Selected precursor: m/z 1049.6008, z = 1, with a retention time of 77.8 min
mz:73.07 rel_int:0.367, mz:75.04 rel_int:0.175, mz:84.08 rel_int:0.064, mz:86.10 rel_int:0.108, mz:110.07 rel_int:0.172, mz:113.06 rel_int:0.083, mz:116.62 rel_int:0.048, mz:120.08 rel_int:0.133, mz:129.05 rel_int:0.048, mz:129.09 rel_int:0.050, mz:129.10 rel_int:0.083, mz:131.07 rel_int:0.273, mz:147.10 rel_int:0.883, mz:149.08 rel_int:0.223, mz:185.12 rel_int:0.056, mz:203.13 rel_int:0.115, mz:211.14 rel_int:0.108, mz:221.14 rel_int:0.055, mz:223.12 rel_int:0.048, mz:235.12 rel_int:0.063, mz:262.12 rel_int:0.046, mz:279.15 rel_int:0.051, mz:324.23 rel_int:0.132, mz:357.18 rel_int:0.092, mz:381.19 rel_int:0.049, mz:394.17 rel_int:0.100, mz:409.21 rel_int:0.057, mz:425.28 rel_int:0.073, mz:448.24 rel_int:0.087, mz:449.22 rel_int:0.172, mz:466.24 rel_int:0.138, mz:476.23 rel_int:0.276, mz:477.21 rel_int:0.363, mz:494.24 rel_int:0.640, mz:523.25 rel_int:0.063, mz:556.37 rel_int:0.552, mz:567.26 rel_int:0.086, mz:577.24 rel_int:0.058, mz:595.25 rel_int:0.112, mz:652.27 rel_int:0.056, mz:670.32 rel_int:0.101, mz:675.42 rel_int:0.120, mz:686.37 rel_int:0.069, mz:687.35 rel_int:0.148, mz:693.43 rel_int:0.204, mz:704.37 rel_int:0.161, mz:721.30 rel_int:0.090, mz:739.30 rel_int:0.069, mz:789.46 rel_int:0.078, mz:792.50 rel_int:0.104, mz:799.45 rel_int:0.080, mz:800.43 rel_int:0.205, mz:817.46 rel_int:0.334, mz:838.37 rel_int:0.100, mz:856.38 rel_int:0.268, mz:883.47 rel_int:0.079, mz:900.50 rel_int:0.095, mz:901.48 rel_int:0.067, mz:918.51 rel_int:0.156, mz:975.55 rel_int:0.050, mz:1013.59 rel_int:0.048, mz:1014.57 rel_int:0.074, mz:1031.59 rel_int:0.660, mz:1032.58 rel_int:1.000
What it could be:
1) QEVHPLLTL	0.99
PTMs: none
Elemental formula: C48H80N12O14
Calculated monoisotopic mass: 1048.5917 Da
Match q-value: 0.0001
Protein match: MAU2 chromatid cohesion factor homolog (MAU2, Q9Y6X3)
Order not shown by the fragments: Q1-E2, P5-L6
Annotation: {"556.37": "y5", "693.43": "y6", "792.50": "y7", "357.18": "b3", "494.24": "b4", "704.37": "b6", "817.46": "b7", "918.51": "b8", "675.42": "y6-H2O", "476.23": "b4-H2O", "477.21": "b4-NH3", "686.37": "b6-H2O", "687.35": "b6-NH3", "799.45": "b7-H2O", "800.43": "b7-NH3", "900.50": "b8-H2O", "901.48": "b8-NH3", "466.24": "a4", "789.46": "a7", "1031.59": "precursor-H2O", "1032.58": "precursor-NH3", "211.14": "internal-PL", "235.12": "internal-HP", "324.23": "internal-PLL", "425.28": "internal-PLLT", "86.10": "L/I immonium", "110.07": "H immonium"}

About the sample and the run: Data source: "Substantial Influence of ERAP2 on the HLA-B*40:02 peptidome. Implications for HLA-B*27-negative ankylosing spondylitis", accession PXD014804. Source organism: Homo sapiens. Conditions of this sample: strain: HMy2.C1R transfected with HLA-B*40:02; material: B lymphoblastoid cells; extract: HLA class I-bound peptides (W6/32 immunoaffinity, acid elution). The peptides under study were measured in the absence of a protease digestion step. MS instrument: Q Exactive | fragmentation: HCD.